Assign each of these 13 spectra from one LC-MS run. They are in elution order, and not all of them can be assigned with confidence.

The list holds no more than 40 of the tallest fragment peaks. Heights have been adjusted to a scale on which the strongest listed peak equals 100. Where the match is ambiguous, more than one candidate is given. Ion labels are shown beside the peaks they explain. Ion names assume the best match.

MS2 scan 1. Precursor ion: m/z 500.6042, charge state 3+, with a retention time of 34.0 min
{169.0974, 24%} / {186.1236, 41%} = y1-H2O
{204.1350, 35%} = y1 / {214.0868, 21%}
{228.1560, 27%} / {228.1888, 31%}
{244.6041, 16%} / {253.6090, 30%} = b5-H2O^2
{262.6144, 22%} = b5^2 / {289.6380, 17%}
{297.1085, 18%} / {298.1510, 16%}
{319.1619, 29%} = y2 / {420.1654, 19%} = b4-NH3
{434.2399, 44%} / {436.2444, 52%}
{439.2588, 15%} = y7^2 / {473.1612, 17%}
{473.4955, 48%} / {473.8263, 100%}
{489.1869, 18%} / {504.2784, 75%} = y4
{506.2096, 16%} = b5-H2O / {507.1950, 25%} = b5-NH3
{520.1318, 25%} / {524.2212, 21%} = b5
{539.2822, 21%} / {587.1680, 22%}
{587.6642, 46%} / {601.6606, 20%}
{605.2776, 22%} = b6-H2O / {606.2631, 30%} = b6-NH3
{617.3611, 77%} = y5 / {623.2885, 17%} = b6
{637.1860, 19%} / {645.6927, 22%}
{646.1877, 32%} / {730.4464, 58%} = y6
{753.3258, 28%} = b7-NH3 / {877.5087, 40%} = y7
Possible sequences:
  QGHNSVFLIKGDK[Carbamidomethyl]	possible, 40%
  QGHNSVFLIK[Carbamidomethyl]GDK	unlikely, 35%
The site of the modification is ambiguous.

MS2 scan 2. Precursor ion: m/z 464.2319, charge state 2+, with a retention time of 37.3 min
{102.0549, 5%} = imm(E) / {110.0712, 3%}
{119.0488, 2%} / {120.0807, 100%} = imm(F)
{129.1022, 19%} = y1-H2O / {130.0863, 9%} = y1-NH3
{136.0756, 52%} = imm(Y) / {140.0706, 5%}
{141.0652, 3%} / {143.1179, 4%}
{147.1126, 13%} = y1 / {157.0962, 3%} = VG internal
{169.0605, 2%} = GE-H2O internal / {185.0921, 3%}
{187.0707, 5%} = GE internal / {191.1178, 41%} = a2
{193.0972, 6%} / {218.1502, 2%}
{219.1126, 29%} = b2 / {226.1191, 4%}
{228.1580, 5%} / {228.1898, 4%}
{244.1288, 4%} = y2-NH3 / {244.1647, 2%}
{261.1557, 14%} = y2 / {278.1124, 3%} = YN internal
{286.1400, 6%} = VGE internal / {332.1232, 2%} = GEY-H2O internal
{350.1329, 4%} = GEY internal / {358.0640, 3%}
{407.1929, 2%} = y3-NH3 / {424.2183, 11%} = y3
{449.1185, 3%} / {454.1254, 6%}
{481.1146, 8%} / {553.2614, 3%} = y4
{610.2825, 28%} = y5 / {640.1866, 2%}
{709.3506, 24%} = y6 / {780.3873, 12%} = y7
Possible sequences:
  FAVGEYNK	confident, 99%
Molecular formula: C43H62N10O13
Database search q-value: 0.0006
Taxon: Homo sapiens

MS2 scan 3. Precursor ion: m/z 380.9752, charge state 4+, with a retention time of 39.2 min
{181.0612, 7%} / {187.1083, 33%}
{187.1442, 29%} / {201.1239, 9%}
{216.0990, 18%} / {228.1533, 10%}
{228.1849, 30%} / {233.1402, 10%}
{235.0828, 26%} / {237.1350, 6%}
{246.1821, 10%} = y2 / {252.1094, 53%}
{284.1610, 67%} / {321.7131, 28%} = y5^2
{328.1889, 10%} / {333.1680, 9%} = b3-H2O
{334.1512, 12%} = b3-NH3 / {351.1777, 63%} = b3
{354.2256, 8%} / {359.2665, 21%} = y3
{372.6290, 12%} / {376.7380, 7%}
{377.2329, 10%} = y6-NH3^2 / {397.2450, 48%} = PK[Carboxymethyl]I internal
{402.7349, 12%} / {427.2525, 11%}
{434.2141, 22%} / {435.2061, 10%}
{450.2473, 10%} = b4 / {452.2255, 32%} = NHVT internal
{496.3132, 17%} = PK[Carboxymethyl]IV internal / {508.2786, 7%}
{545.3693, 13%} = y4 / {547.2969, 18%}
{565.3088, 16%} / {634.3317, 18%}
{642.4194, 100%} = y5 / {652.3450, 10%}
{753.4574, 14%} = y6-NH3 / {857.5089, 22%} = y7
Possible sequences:
  VNHVTLSQPK[Carboxymethyl]IVK	likely, 75%

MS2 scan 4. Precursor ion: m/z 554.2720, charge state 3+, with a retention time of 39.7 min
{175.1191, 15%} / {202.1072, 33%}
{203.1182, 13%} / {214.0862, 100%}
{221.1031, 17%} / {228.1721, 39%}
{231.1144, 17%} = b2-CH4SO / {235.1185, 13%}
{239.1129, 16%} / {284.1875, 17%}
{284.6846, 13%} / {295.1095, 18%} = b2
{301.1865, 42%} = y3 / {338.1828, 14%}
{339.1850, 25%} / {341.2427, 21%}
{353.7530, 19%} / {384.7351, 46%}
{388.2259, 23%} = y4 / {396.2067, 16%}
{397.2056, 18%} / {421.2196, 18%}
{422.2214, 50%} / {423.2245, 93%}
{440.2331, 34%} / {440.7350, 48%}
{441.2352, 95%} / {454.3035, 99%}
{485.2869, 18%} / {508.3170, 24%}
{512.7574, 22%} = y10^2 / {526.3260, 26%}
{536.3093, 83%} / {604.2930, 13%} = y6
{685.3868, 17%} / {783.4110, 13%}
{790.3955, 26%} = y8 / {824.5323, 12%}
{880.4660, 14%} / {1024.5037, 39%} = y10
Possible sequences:
  FM[Oxidation]LTQPHSVSESPGK	probable, 90%
Molecular formula: C72H113N19O24S
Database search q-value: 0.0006
Taxon: Homo sapiens

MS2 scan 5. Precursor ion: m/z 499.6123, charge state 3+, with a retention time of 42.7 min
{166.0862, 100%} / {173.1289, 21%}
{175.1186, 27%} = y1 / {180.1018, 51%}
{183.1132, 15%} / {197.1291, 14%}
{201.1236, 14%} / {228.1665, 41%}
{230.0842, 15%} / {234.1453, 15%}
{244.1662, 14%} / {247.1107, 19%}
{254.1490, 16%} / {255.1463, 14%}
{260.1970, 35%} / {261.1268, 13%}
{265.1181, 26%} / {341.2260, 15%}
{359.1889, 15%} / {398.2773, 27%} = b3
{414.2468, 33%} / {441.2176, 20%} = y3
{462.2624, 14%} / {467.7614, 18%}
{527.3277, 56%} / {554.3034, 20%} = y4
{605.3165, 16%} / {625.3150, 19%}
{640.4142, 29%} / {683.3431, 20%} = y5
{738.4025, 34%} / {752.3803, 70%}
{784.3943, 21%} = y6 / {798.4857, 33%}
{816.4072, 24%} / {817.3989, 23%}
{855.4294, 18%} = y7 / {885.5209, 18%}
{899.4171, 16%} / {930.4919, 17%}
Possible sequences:
  K[Carbamidomethyl]LVPFATELHER	likely, 65%
  [Carbamidomethyl]-KLVPFATELHER	unlikely, 10%
The site of the modification is ambiguous.

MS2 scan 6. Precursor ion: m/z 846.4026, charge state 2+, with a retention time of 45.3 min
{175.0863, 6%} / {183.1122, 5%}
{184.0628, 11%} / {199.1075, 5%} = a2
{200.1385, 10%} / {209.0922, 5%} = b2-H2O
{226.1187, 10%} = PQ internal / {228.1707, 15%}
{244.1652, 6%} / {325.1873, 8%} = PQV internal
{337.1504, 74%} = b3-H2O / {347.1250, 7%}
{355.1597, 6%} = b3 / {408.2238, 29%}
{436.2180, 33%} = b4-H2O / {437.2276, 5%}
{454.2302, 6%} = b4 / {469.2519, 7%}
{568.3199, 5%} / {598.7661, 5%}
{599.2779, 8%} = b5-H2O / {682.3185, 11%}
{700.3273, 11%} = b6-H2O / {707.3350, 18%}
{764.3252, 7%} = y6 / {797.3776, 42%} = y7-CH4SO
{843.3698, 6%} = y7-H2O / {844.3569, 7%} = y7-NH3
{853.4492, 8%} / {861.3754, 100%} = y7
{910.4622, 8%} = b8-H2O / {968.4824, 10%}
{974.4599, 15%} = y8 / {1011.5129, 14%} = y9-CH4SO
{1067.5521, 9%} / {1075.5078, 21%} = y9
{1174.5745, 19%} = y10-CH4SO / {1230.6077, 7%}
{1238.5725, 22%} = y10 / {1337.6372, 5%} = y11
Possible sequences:
  EPQVYTLPPSREEM[Oxidation]	possible, 55%
  EPQVYTLPP[Oxidation]SREEM	unlikely, 35%
The site of the modification is ambiguous.

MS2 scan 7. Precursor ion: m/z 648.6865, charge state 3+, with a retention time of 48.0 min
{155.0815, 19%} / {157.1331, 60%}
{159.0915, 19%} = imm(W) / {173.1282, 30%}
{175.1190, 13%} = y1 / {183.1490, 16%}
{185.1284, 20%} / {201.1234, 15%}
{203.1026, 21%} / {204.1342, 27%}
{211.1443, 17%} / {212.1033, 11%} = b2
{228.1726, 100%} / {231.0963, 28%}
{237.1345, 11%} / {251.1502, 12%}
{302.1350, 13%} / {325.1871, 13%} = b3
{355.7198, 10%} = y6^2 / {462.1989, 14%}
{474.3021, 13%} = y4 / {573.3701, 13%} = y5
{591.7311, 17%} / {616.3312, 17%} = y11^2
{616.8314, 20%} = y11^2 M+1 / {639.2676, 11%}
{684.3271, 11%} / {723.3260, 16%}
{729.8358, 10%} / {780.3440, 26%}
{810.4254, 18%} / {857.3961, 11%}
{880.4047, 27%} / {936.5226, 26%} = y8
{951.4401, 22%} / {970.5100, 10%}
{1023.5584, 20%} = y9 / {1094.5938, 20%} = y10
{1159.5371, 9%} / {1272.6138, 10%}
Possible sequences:
  NPLVW[Trp->Kynurenin]VHASPEHVVVTR	probable, 85%
Molecular formula: C88H138N26O24
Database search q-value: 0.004
Taxon: Homo sapiens

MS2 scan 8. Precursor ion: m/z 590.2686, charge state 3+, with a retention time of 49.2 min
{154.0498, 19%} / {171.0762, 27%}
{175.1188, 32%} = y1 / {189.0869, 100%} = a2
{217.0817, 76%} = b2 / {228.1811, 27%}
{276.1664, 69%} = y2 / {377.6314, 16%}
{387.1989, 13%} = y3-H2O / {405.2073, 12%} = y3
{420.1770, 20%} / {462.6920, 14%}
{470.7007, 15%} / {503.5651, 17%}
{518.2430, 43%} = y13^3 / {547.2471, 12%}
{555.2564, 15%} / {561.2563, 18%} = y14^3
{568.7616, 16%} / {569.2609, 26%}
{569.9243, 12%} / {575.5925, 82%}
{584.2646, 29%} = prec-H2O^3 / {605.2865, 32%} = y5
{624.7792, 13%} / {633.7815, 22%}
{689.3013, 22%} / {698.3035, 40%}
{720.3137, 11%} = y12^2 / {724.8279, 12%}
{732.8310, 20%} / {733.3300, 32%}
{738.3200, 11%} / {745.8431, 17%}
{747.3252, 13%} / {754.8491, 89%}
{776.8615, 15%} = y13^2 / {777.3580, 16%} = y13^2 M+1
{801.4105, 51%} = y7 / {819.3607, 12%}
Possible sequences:
  SELEEQLTPVAEETR plus a calcium ion in place of two protons (+37.947 Da), site not determined	probable, 90%
Taxon: Homo sapiens

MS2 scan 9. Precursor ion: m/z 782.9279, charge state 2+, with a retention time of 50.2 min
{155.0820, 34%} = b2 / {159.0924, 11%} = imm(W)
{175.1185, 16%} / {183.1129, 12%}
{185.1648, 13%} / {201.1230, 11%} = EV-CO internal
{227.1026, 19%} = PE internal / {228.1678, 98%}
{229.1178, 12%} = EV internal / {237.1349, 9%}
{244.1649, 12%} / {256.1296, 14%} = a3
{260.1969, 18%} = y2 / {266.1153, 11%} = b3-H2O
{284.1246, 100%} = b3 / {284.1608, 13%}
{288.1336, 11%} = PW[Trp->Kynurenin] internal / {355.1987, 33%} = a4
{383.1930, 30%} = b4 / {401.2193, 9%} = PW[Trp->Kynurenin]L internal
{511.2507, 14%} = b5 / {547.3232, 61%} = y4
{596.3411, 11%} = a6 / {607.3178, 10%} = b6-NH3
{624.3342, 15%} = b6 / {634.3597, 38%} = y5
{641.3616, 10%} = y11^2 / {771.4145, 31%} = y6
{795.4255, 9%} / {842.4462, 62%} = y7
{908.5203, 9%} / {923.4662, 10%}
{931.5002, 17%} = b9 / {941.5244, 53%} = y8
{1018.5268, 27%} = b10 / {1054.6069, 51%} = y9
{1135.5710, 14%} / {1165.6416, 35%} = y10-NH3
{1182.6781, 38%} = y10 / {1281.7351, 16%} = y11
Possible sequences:
  GPEVQLVAHSPW[Trp->Kynurenin]LK	probable, 90%
Molecular formula: C72H113N19O20
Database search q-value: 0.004

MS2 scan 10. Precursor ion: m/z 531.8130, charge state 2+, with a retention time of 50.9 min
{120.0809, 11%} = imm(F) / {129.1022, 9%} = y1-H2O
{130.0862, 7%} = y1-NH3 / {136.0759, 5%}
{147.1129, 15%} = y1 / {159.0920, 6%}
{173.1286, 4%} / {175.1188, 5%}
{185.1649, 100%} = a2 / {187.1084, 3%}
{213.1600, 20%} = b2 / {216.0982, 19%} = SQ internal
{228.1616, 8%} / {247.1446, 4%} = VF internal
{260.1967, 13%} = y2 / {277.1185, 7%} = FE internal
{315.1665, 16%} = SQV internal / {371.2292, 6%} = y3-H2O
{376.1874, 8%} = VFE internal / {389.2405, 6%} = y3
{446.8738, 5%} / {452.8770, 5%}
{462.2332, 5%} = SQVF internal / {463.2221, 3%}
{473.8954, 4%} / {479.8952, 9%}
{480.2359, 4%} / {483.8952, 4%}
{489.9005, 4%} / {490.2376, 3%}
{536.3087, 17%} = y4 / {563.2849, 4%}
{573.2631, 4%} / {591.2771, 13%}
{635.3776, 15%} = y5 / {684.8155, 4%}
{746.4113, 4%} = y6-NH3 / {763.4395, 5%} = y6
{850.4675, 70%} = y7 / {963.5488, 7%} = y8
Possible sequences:
  VISQVFEIK	confident, 99%
Molecular formula: C50H83N11O14
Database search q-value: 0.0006
Taxon: Homo sapiens

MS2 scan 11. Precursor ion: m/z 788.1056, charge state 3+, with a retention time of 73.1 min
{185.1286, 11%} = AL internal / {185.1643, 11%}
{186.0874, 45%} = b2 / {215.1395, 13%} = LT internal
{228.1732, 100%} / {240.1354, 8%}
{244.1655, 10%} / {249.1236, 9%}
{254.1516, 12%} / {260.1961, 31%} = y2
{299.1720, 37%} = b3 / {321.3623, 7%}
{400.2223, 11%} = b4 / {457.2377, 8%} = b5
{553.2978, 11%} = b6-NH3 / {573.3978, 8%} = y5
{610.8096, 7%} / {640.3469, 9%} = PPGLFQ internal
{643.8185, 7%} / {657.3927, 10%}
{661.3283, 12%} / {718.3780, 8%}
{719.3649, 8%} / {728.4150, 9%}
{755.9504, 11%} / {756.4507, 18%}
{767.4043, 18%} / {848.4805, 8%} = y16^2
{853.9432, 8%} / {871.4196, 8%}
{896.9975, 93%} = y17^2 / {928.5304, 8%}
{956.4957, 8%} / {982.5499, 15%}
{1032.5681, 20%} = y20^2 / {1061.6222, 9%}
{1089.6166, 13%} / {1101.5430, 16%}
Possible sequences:
  NALTGLPPGLFQASATLDTLVLK, carrying a sodium ion in place of a proton (+21.982 Da) at an undetermined site	possible, 40%

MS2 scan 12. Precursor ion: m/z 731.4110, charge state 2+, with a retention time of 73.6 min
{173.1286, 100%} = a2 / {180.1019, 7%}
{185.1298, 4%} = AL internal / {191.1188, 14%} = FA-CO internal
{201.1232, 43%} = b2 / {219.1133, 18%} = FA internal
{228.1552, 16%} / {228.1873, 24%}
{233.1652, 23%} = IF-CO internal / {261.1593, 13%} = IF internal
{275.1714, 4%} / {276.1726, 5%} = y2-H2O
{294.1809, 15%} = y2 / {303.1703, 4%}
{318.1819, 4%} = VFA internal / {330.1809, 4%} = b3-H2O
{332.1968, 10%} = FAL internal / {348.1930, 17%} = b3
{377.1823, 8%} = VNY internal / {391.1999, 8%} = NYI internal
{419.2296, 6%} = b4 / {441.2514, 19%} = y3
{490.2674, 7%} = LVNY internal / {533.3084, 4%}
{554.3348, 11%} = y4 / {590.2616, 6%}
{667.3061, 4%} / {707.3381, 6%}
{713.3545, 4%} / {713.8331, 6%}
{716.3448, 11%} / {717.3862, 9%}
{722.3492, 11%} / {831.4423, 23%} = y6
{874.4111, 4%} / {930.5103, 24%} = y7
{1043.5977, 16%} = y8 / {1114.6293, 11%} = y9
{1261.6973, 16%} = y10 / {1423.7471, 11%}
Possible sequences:
  TVFALVNYIFFK	confident, 99%
Molecular formula: C75H108N14O16
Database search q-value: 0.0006
Taxon: Homo sapiens

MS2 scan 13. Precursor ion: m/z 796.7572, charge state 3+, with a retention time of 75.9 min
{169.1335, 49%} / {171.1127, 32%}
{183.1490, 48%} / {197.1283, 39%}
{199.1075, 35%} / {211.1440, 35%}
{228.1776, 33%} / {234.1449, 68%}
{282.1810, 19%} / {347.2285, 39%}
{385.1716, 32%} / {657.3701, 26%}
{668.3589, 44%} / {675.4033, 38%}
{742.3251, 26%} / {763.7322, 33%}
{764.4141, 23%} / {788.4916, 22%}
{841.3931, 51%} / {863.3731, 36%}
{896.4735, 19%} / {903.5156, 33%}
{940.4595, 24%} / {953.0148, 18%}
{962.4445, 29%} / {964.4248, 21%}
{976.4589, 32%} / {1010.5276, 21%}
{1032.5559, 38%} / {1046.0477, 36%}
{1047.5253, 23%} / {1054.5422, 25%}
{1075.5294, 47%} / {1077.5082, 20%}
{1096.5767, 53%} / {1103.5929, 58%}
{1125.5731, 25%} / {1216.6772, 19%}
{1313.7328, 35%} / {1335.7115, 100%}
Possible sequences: not identified

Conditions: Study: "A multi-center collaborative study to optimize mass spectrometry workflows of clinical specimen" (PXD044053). Derived from Homo sapiens. Round-robin benchmarking of clinical proteomics workflows: six laboratories analysed the same pooled human plasma and cerebrospinal fluid samples with their own best-practice sample preparation and LC-MS setups, in two rounds before and after sharing protocols. Workflows were compared for identifications, data completeness, retention time and quantitative precision, and inter-laboratory reproducibility. The proteins had been digested by trypsin. Spectra were acquired by HCD fragmentation.